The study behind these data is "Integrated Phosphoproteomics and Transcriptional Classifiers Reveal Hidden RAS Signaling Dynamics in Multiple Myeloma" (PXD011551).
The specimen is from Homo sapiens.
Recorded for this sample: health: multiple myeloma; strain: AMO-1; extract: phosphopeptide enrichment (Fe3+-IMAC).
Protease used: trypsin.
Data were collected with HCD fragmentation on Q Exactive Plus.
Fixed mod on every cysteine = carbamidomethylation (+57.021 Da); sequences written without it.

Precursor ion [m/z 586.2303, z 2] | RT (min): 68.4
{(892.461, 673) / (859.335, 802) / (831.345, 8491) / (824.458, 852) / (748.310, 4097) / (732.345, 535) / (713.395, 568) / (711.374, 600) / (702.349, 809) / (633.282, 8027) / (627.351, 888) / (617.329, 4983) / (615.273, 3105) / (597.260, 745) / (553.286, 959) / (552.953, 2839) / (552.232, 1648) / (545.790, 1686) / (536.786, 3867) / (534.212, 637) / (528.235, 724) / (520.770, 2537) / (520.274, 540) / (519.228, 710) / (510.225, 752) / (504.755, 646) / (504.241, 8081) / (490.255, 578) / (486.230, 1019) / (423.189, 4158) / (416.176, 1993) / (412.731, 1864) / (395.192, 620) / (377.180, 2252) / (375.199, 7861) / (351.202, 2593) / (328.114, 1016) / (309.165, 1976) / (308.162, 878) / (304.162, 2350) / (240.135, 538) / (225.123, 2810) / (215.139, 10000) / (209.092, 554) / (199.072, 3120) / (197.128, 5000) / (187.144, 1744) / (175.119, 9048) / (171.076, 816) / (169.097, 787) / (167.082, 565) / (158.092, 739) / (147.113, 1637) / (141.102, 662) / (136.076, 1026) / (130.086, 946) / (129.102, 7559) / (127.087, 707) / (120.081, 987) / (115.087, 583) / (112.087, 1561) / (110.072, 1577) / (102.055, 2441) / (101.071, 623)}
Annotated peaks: 175.119: y1+ +R, 304.162: y2+ +E, 375.199: y3+ +A, 504.241: y4+ +E, 633.282: y5+ +E, 748.310: y6+ +D, 158.092: y1-NH3+, 486.230: y4-H2O+, 615.273: y5-H2O+, 831.345: y7-H3PO4+, 416.176: y7-H3PO4++, 225.123: b2-H2O+, 102.055: a1+, 215.139: a2+, 112.087: imm(R-NH3)
Candidates, best first:
1. ELT[Phospho]DEEAER | 0.99
Molecular formula: C43H71N12O24P
Backbone bonds with an ion: 6 of 8
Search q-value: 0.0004
Protein's organism: Homo sapiens
Observed mass: 1170.446 Da